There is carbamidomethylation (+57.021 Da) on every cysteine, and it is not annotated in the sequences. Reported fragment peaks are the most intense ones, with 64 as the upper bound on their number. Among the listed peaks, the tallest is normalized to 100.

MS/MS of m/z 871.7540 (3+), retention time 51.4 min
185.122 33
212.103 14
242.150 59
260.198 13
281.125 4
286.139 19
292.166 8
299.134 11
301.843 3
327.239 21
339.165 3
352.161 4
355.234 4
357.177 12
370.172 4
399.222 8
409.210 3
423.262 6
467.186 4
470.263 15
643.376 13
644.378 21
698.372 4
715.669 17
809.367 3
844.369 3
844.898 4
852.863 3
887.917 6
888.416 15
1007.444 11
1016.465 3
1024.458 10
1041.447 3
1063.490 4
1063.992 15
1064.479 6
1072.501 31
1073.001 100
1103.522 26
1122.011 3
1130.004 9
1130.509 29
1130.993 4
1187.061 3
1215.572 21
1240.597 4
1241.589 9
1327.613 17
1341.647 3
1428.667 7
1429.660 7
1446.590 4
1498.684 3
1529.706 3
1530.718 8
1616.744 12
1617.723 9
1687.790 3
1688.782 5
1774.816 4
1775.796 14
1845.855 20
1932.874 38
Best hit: ALGLDPNSASASTTSHGGSGFSSTYKL
Assignment confidence: almost certain, 99%
Mods: none
Elemental formula: C111H173N31O42
Theoretical neutral mass: 2612.2354 Da
Precursor error: +1.8 ppm
Matched intensity: 49%
Organism: Sordaria macrospora
Specificity: one end was not made by the enzyme
Annotation: 242.150 [b3] | 260.198 [y2] | 281.125 [int PNS-H2O] | 286.139 [int GLD] | 299.134 [int PNS] | 327.239 [a4] | 355.234 [b4] | 370.172 [int PNSA] | 399.222 [int LGLD] | 423.262 [y3] | 470.263 [b5] | 698.372 [y6] | 887.917 [y18 2+] | 1063.490 [y22-H2O 2+] | 1063.992 [y22-NH3 2+] | 1072.501 [y22 2+] | 1103.522 [y11] | 1130.004 [y23 2+] | 1240.597 [y12] | 1241.589 [b26 2+] | 1327.613 [y13] | 1428.667 [y14] | 1429.660 [y14 M+1] | 1529.706 [y15] | 1616.744 [y16] | 1687.790 [y17] | 1688.782 [y17 M+1] | 1774.816 [y18] | 1845.855 [y19] | 1932.874 [y20]

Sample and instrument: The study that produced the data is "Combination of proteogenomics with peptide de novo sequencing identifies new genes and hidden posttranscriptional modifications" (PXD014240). The sample is from Sordaria macrospora. Experimental condition: strain: R19027 (wild type); genotype: wild type; genome: PRJNA391581; material: mycelium; time: 7 days; medium: BMM liquid medium; method: trypsin digestion, pH 8. The protein sample was treated with trypsin for digestion.